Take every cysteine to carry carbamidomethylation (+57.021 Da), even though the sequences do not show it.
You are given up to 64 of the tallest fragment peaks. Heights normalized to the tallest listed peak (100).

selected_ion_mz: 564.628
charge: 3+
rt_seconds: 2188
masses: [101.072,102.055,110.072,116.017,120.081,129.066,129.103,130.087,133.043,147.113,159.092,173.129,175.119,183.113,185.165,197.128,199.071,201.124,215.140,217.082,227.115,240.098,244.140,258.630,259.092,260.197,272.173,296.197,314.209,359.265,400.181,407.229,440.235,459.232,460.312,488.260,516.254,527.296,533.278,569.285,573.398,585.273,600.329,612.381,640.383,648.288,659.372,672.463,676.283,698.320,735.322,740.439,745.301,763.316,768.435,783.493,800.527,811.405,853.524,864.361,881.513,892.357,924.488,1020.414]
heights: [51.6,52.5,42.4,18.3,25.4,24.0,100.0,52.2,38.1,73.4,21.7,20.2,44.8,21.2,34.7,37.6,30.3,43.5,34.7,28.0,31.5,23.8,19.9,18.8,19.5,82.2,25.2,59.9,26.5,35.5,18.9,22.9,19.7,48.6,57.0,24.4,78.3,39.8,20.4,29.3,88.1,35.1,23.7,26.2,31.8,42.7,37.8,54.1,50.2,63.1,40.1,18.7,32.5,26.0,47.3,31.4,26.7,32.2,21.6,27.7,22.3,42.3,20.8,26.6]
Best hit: SRSQGCSEQVLTVLK - very strong
Formula: C69H122N22O25S | Theoretical neutral mass: 1690.8672 Da | Protein: DNA-dependent protein kinase catalytic subunit (PRKDC, P78527) | Position in protein: 3288-3302 | Observed mass: 1690.862 Da
What each peak is: {"101.072": "Q immonium", "102.055": "E immonium", "129.103": "y1-H2O", "130.087": "y1-NH3", "133.043": "C(cam) immonium", "147.113": "y1", "227.115": "b2-NH3", "244.140": "b2", "258.630": "b5²⁺", "260.197": "y2", "296.197": "int(VLT-H2O)", "314.209": "int(VLT)", "359.265": "y3", "459.232": "b4", "460.312": "y4", "488.260": "a5", "516.254": "b5", "573.398": "y5", "648.288": "a6", "672.463": "y6", "676.283": "b6", "735.322": "a7", "745.301": "b7-H2O", "763.316": "b7", "783.493": "y7-NH3", "800.527": "y7", "864.361": "a8", "892.357": "b8", "1020.414": "b9"}

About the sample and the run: Species of origin: Homo sapiens. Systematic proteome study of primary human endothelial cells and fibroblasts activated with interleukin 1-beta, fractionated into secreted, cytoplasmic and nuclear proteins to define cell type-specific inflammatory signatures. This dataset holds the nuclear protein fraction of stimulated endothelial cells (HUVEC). The protease here was trypsin. Tandem mass spectra were obtained by HCD.